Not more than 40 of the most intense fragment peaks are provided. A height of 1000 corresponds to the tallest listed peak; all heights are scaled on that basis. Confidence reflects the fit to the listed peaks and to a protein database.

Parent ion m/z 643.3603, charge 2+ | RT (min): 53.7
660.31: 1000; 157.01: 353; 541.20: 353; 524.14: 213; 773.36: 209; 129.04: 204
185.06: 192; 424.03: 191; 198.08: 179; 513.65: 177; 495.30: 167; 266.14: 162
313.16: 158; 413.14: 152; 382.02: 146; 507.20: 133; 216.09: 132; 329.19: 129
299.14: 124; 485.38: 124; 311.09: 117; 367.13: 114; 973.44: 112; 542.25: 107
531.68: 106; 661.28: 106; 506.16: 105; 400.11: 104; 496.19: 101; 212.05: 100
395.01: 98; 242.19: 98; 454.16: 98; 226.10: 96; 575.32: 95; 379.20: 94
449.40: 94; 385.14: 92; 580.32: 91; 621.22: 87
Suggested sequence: ALQSLIPNSNKT, almost certain
Chemical formula: C55H96N16O19
Monoisotopic mass: 1284.7038 Da
Matched intensity: 37%
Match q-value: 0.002
Neutral mass: 1284.706 Da
Cleavage: one end was not made by the enzyme
Peak labels: y6 (660.31), a2 (157.01), y7 (773.36), b2 (185.06), b5-H2O (495.30), b3 (313.16), y9 (973.44), y6 M+1 (661.28), b4 (400.11)

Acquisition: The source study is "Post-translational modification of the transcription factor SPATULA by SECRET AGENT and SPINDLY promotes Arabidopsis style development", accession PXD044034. Sample: Arabidopsis thaliana. Recorded for this sample: material: inflorescence. The proteins underwent trypsin digestion. Note that the data were acquired on Orbitrap Fusion with HCD fragmentation. Fragment tolerance: 0.5 m/z.